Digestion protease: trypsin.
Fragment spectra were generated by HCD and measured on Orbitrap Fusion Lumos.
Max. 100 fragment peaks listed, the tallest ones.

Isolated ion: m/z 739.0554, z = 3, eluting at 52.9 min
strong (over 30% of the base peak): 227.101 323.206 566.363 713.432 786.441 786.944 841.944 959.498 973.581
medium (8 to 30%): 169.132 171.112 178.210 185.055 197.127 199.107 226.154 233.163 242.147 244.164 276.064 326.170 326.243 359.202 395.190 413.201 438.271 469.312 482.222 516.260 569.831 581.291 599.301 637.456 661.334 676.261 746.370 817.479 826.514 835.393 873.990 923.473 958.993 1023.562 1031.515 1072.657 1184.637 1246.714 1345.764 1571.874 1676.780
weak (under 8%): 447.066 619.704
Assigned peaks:
m/z 835.393: y(7)
m/z 1031.515: y(9) +PV
m/z 516.260: y(9)(2+)
m/z 841.944: y(15)(2+)
m/z 923.473: y(16)(2+) +Y
m/z 958.993: y(17)(2+) +A
m/z 1184.637: b(12)
Candidate sequences:
#1 GAGLAYPIRDGIPVMLESEAR (probable, 90%)
Formula: C97H159N27O30S
Calculated mass: 2214.1467 Da
Backbone bonds with an ion: 5 of 20
Measured neutral mass: 2214.144 Da
Order taken from the database: G1-L4, P7-I12, P13-V14, M15-R21